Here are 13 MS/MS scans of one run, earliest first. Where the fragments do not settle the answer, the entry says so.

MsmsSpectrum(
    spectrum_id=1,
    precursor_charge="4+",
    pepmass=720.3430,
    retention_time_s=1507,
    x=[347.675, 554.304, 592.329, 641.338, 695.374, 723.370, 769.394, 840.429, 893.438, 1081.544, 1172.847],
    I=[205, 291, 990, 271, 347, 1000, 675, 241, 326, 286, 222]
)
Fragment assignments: y6 554.304, y7 641.338, y9 769.394, y10 840.429, y13 1081.544, b4 592.329, b5 723.370, b7 893.438, a5 695.374
Possible sequences:
- [TMT6plex]-GFTGMP[Oxidation]GPP[Oxidation]GPP[Oxidation]GPSGESGPAGASGPAGPR, probability 0.25
- something unlisted, probability 0.75

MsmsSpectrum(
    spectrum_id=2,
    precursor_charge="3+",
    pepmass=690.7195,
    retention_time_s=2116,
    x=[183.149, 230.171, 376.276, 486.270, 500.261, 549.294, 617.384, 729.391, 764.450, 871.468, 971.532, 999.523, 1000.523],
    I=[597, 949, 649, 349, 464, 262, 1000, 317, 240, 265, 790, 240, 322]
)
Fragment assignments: y1 376.276, y4 617.384, y5 764.450, y12+++ 486.270, b4 729.391, b6 871.468, b7 999.523, b7++ 500.261, a7 971.532, cleaved tag 230.171
Possible sequences:
- [TMT6plex]-MRPDAAQPPIFGPSK[TMT6plex], probability 0.90
Intensity explained: 82%
Bond coverage: 7 of 14
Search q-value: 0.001
Protein: Fumarylacetoacetase isoform X1 (fah, A0AC58FY41)
Location: 181-195
Species: Danio rerio

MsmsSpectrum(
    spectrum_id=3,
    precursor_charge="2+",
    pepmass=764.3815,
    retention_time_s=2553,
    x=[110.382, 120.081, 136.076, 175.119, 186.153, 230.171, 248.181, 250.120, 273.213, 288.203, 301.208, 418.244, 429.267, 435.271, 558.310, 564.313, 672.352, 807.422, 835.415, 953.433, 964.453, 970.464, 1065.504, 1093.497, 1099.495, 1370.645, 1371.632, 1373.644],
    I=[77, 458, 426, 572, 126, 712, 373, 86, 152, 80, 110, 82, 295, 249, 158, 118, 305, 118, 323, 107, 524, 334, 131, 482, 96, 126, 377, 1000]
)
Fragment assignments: y1 175.119, y2 288.203, y3 435.271, y4 564.313, y7 970.464, b1 301.208, b2 429.267, b3 558.310, b4 672.352, b5 835.415, b6 964.453, b7 1093.497, y3-NH3 418.244, y7-NH3 953.433, a1 273.213, a5 807.422, a7 1065.504, imm(F) 120.081, imm(Y) 136.076, cleaved tag 230.171
Possible sequences:
- [TMT6plex]-AQENYEEFLR, probability 0.99
Intensity explained: 72%
Bond coverage: 9 of 9
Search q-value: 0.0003
Protein: Fatty acid-binding protein 10-A, liver basic (fabp10a, Q9I8L5)
Location: 11-20
Species: Danio rerio

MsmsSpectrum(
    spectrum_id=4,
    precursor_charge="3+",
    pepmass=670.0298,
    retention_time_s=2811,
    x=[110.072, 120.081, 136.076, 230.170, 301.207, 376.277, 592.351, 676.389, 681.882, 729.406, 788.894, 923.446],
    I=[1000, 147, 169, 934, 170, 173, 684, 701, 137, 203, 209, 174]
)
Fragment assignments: y1 376.277, y3 592.351, y4 729.406, b1 301.207, b4 676.389, b6 923.446, imm(H) 110.072, imm(F) 120.081, cleaved tag 230.170
Possible sequences:
- [TMT6plex]-AFIDSC[Carbamidomethyl]LQLHSEK[TMT6plex] via the M+2 peak, probability 0.99
Intensity explained: 89%
Bond coverage: 6 of 12
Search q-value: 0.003
Protein: Long-chain specific acyl-CoA dehydrogenase, mitochondrial (acadl, Q7ZYX3)
Location: 358-370
Species: Danio rerio

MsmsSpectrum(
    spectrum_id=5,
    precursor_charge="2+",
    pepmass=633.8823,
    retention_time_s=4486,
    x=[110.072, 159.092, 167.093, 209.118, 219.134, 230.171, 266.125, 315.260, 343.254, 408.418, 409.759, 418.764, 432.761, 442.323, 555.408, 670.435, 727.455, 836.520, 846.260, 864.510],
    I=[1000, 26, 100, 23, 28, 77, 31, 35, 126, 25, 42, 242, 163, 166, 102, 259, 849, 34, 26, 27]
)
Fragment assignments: y2 219.134, b1 343.254, b2 442.323, b3 555.408, b4 670.435, b5 727.455, b6 864.510, b6++ 432.761, a1 315.260, a6 836.520, internal-GHA 266.125, imm(H) 110.072, cleaved tag 230.171
Possible sequences:
- [TMT6plex]-LVIDGHAITV, probability 0.99
Intensity explained: 86%
Bond coverage: 7 of 9
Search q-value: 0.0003
Protein: Glyceraldehyde-3-phosphate dehydrogenase (gapdh, Q5XJ10)
Location: 65-74
Species: Danio rerio

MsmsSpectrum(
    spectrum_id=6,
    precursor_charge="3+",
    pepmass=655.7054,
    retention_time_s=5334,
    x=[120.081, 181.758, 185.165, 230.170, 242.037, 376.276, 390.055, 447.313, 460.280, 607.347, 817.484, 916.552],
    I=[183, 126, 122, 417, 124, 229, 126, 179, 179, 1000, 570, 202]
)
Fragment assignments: y1 376.276, y2 447.313, b2 460.280, b3 607.347, b5 817.484, b6 916.552, imm(F) 120.081, cleaved tag 230.170
Possible sequences:
- [TMT6plex]-VMFPIVIESGSEAK[TMT6plex], probability 0.90
Intensity explained: 86%
Bond coverage: 6 of 13
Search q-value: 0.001
Protein: Alpha-2-macroglobulin (a2m2h, A0A8M1QLT2)
Location: 33-46
Species: Danio rerio

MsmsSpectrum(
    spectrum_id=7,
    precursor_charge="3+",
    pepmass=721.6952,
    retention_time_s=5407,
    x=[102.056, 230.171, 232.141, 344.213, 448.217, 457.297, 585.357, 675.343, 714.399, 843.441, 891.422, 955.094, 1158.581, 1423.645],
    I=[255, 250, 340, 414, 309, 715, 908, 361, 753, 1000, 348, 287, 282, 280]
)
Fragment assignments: y2 232.141, y4 448.217, y6 675.343, y8 891.422, b1 344.213, b2 457.297, b3 585.357, b4 714.399, b5 843.441, b8 1158.581, imm(E) 102.056, cleaved tag 230.171
Possible sequences:
- [TMT6plex]-NLQEEISDLTDQVSEGR via the M+1 peak, probability 0.99
Intensity explained: 91%
Bond coverage: 10 of 16
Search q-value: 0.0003
Protein: Atrial myosin heavy chain (myh6, Q6YJK1)
Location: 1504-1520
Species: Danio rerio

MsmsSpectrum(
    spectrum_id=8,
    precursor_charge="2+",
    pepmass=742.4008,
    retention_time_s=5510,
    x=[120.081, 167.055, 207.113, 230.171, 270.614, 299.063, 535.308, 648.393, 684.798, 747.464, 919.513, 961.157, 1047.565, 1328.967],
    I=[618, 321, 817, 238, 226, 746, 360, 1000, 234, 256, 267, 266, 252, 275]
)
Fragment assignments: b3 535.308, b4 648.393, b5 747.464, b7 919.513, b8 1047.565, imm(F) 120.081, cleaved tag 230.171
Possible sequences:
- [TMT6plex]-TGFLVGDQISFA, probability 0.90
Intensity explained: 51%
Bond coverage: 5 of 11
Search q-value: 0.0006
Protein: Glutathione S-transferase (gstp1.2, Q9DDU5)
Location: 139-150
Species: Danio rerio

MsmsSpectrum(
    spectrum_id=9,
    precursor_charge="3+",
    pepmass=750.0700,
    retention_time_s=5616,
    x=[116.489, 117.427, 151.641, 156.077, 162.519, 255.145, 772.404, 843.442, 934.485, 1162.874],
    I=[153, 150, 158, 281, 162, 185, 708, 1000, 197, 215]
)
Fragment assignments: y1 156.077, y2 255.145, b6 772.404, b7 843.442
Possible sequences:
- [TMT6plex]-EGGLGEAVLSAVGEEPGIVVH, probability 0.60
- something unlisted, probability 0.40

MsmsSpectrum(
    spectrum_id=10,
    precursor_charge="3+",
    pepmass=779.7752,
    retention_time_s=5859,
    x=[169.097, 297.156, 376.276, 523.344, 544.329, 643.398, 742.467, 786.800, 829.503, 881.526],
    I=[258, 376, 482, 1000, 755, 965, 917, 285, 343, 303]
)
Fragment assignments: y1 376.276, y2 523.344, y6 881.526, b4 544.329, b5 643.398, b6 742.467, b7 829.503, internal-PA 169.097, internal-PAQ 297.156
Possible sequences:
- [TMT6plex]-SAGVVVSMSPAQLGSTIFK[TMT6plex], probability 0.90
Intensity explained: 95%
Bond coverage: 7 of 18
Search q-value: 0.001
Protein: Succinate--CoA ligase [ADP/GDP-forming] subunit alpha, mitochondrial (suclg1, Q66I58)
Location: 298-316
Species: Danio rerio

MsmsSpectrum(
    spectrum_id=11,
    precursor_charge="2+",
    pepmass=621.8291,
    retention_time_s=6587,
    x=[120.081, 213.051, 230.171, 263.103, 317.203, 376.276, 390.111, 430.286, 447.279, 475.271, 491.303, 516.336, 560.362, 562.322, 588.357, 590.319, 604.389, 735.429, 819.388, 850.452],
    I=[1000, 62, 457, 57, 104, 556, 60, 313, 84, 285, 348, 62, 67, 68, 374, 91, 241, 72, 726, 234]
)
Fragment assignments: b1 317.203, b3 475.271, b4 588.357, b5 735.429, b6 850.452, a3 447.279, a4 560.362, internal-FD 263.103, imm(F) 120.081, cleaved tag 230.171
Possible sequences:
- [TMT6plex]-SGTIFDNFL, probability 0.99
Intensity explained: 52%
Bond coverage: 5 of 8
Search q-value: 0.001

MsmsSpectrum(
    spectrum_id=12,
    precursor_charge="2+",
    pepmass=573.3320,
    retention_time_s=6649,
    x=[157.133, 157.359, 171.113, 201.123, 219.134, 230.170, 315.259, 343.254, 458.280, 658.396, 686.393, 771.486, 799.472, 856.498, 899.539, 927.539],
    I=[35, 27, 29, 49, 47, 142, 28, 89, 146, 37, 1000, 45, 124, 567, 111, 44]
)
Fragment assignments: y2 219.134, b1 343.254, b2 458.280, b4 686.393, b5 799.472, b6 856.498, b7 927.539, y2-H2O 201.123, a1 315.259, a4 658.396, a5 771.486, a7 899.539, internal-LG 171.113, cleaved tag 230.170
Possible sequences:
- [TMT6plex]-IDDLLGALS, probability 0.99
Intensity explained: 98%
Bond coverage: 6 of 8
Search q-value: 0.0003
Protein: Hemoglobin, alpha adult 2 isoform X1 (hbaa2, A0AC58IQ12)
Location: 107-115
Species: Danio rerio

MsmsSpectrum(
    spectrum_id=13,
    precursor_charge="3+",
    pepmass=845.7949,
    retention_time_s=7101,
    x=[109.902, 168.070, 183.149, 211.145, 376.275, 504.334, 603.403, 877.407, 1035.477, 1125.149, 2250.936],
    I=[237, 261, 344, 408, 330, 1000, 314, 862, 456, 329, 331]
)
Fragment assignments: y1 376.275, y3 504.334, y4 603.403, b5 877.407, b7 1035.477, internal-PL-CO 183.149, internal-PL 211.145
Possible sequences:
- [TMT6plex]-VSC[Carbamidomethyl]WDTGVAQPLLQFVGAK[TMT6plex] via the M+1 peak, probability 0.90
Intensity explained: 76%
Bond coverage: 5 of 18
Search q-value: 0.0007
Protein: 2-oxoadipate dehydrogenase complex component E1 (dhtkd1, Q5PRA2)
Location: 520-538
Species: Danio rerio

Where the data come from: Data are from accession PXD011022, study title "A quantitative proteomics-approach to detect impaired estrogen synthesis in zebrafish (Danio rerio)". organism=Danio rerio. Experimental condition: material: liver; time: 21 days exposure. Digestion: trypsin. For these measurements the instrument was Q Exactive.